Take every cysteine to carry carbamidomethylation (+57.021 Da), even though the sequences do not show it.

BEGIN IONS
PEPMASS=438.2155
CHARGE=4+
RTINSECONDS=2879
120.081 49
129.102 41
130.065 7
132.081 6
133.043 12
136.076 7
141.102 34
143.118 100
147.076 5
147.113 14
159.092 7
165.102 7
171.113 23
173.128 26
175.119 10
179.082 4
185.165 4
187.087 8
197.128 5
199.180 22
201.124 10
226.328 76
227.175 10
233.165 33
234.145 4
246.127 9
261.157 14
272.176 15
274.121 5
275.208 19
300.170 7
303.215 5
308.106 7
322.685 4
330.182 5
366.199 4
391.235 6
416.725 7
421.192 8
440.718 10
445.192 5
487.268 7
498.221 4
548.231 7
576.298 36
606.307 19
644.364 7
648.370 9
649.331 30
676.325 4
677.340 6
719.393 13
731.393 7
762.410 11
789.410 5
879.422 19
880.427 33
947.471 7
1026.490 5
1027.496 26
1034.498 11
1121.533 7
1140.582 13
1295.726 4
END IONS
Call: SLEDALSSDTSGHFKR
Match confidence: confident
Chemical formula: C73H116N22O28
Peak assignments: 120.08 is Imm-F, 173.13 is a2, 175.12 is y1, 201.12 is b2, 303.22 is y2, 322.69 is y5++, 366.20 is y6++, 416.73 is y7++, 445.19 is b4, 498.22 is b5-H2O, 644.36 is y5, 731.39 is y6, 947.47 is y8, 1034.50 is y9, 1121.53 is y10
Likely co-fragmented peptide: AVLFCLSEDKK, 3+, precursor 437.23. Ions: 147.11 is y1, 171.11 is b2, 275.21 is y2, 606.31 is y5, 719.39 is y6, 879.42 is y7, 1026.49 is y8

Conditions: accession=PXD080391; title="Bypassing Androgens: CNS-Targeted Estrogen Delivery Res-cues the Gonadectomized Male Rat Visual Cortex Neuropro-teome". Species of origin: Rattus norvegicus. The study asks how androgen deprivation by orchiectomy changes the visual cortex proteome of male Brown Norway rats. It also tests whether brain-targeted estradiol delivery from DHED prodrug eye drops reverses these changes. The discovery comparison is intact (naive) versus orchiectomized rats, n=5 each; a second set compares orchiectomized rats given DHED or vehicle eye drops for 21 days. Peptides were produced with trypsin as the protease. The instrument used was Orbitrap Exploris 480.